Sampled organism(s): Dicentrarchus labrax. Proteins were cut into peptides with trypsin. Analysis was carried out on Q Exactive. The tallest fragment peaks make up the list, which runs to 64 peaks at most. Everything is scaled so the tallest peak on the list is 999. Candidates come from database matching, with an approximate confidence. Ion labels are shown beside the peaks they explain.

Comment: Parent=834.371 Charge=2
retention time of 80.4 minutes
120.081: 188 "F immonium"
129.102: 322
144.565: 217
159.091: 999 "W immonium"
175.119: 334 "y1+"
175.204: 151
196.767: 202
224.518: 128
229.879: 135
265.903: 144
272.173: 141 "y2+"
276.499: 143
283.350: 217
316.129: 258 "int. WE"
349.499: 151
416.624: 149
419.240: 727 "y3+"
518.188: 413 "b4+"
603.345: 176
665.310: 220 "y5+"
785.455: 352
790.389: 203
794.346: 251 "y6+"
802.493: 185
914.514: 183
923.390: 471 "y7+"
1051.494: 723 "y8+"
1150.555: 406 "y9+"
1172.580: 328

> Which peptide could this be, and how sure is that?
SDWEVKEEMDFPR - 0.99

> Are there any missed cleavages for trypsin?
1: after K6.